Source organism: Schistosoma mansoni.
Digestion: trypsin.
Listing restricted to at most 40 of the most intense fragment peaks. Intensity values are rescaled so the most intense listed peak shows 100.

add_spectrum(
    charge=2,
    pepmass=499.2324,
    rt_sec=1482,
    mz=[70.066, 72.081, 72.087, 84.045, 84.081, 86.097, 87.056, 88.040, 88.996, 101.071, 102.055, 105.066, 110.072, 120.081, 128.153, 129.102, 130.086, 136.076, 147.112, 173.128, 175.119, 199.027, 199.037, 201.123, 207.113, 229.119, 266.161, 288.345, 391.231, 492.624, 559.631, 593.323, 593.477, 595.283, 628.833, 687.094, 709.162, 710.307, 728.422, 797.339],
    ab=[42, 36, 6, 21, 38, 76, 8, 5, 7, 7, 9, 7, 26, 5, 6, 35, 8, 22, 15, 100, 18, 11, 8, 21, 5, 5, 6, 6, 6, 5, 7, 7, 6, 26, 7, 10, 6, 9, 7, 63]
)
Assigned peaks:
mz,ion
84.045,Imm-E-H2O
86.097,Imm-L/I
88.040,Imm-D
101.071,Imm-Q
102.055,Imm-E
136.076,Imm-Y
173.128,a2+
175.119,y1+
201.123,b2+
595.283,y4+
710.307,y5+
797.339,y6+
Rank 1: SLSDEQYR [99%]
Theoretical neutral mass: 996.4512 Da | Bond coverage: 4 of 7 | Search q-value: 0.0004 | Organism: Schistosoma mansoni | Measured neutral mass: 996.450 Da